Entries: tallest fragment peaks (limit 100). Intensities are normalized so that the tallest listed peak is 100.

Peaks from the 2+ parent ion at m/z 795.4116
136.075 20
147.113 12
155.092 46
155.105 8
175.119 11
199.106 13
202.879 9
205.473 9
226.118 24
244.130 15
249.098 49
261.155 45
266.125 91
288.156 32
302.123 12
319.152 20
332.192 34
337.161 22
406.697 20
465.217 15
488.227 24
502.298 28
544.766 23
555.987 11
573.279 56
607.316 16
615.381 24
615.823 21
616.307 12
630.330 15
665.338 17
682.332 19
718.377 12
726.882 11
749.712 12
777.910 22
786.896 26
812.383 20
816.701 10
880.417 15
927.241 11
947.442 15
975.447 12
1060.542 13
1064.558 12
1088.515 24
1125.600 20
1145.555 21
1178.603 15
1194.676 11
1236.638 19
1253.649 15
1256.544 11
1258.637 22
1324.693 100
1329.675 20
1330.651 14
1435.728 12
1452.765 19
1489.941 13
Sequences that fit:
1. HQAQID(-18.01)HYLGLANK	85%
Mods: dehydration on D6
Elemental formula: C71H108N22O20
Calculated mass: 1588.8110 Da
Precursor mass error: -1.5 ppm
Bond coverage: 11 of 13
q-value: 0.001
From protein: Reticulon-4 (RTN4, Q9NQC3)
Position in protein: 1158-1171
Organism: Homo sapiens
Peaks accounted for:
m/z 1324.693: y12
m/z 266.125: b2
m/z 573.279: b10^2+
m/z 249.098: b2-NH3
m/z 261.155: y2
m/z 332.192: y3
m/z 502.298: y5
m/z 786.896: p-NH3^2+
m/z 1088.515: b9
m/z 615.381: y6
m/z 488.227: b8^2+
m/z 544.766: b9^2+
m/z 337.161: b3
m/z 1258.637: b11
m/z 1145.555: b10
m/z 1125.600: y10
m/z 1329.675: b12
m/z 136.075: Y immonium
m/z 812.383: b7
m/z 406.697: b7^2+
m/z 319.152: b3-H2O
m/z 1236.638: y11-NH3
m/z 1452.765: y13
m/z 665.338: b12^2+
m/z 465.217: b4
m/z 1253.649: y11
m/z 244.130: y2-NH3
m/z 947.442: a8
m/z 975.447: b8
m/z 147.113: y1
m/z 1435.728: y13-NH3
m/z 718.377: y13-NH3^2+
m/z 726.882: y13^2+

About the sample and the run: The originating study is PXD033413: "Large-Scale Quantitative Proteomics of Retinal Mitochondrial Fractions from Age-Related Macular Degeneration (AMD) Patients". Source species: Homo sapiens. The sample: material: retinal pigment epithelium, organelle-enriched fraction; clinical group: no AMD (Minnesota Grading System stage 1). Cleaved with trypsin. Measurements were performed with Orbitrap Fusion Lumos as the instrument.